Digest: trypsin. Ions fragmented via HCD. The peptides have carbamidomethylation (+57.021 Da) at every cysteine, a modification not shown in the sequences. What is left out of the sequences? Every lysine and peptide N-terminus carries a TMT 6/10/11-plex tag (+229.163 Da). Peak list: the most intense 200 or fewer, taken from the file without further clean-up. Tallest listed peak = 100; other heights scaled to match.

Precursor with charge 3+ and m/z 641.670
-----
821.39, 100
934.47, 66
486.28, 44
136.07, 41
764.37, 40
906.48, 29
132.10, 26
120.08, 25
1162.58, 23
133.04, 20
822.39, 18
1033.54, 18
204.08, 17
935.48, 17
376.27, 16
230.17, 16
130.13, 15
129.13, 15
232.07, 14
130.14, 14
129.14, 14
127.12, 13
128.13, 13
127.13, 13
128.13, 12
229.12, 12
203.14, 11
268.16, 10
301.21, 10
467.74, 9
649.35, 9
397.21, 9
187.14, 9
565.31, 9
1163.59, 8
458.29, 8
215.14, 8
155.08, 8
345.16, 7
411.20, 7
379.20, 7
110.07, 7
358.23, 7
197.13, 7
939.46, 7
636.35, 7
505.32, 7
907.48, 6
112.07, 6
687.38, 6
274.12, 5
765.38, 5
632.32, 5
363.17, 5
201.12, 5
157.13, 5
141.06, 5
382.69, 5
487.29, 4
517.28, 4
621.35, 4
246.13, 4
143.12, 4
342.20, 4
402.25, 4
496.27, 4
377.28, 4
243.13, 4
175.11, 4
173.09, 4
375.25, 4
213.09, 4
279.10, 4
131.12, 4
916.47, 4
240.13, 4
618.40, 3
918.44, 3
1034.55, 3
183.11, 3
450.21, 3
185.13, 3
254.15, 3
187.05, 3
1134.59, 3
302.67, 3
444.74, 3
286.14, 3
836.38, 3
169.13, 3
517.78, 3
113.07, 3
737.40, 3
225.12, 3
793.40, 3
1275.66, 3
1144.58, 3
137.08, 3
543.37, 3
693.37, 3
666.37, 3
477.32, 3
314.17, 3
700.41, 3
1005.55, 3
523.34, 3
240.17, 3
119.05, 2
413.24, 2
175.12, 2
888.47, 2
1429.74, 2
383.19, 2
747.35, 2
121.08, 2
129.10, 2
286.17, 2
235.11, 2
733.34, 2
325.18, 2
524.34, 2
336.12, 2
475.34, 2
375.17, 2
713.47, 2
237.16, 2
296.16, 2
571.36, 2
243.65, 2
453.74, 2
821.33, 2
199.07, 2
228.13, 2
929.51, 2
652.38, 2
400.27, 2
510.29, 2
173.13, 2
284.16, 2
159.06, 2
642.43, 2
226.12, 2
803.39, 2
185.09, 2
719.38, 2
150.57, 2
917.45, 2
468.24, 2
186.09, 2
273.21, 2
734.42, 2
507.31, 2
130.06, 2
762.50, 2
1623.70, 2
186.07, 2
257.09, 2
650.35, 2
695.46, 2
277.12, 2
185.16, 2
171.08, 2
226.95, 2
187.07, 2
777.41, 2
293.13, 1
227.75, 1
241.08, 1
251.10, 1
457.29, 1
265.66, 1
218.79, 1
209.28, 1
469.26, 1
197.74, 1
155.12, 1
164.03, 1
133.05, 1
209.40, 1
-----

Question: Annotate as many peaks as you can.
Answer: 821.39 b6, 934.47 b7, 486.28 b3, 136.07 immonium Y, 764.37 b5, 906.48 a7, 132.10 y1, 1162.58 b9, 133.04 immonium C(cam), 822.39 b6 iso1, 1033.54 b8, 204.08 CA-CO internal, 935.48 b7 iso1, 230.17 intact tag, 130.13 tag reporter, 129.13 tag reporter, 232.07 CA internal, 130.14 tag reporter, 129.14 tag reporter, 127.12 tag reporter, 128.13 tag reporter, 127.13 tag reporter, 128.13 tag reporter, 229.12 VE internal, 203.14 y2, 268.16 LAT-H2O internal, 301.21 b1, 649.35 b4, 187.14 TI-CO internal, 1163.59 b9 iso1, 458.29 a3, 215.14 TI internal, 155.08 AT-H2O internal, 345.16 y3-H2O, 358.23 b2, 197.13 TI-H2O internal, 907.48 a7 iso1, 274.12 IC internal, 765.38 b5 iso1, 632.32 b4-NH3, 363.17 y3, 201.12 VE-CO internal, 487.29 b3 iso1, 621.35 a4, 246.13 IC-CO internal, 342.20 LVE internal, 243.13 EL internal, 173.09 AT internal, 279.10 YD internal, 916.47 b7-H2O, 1034.55 b8 iso1, 185.13 y2-H2O, 1134.59 a9, 286.14 DGL internal, 225.12 EL-H2O internal, 793.40 a6, 1275.66 b10, 1144.58 b9-H2O, 137.08 immonium Y iso1, 314.17 ELA internal, 1005.55 a8, 413.24 VELA internal, 1429.74 b12-H2O, 747.35 b5-NH3, 286.17 LAT internal, 336.12 YDG internal, 375.17 TIC internal, 296.16 ELA-H2O internal, 803.39 b6-H2O, 917.45 b7-NH3, 186.09 GQ internal, 273.21 a1, 650.35 b4 iso1, 251.10 YD-CO internal, 469.26 b3-NH3

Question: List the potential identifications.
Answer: AGQYDGLVELATICAL, 99%

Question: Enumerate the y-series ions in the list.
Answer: y1, y2 and y3.

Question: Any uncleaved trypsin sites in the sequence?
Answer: Count: 0.

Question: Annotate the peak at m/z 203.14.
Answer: m/z 203.14 represents y2, namely the last 2 residues (AL), charge 1+.

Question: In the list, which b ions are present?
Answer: b1, b2, b3, b4, b5, b6, b7, b8, b9 and b10.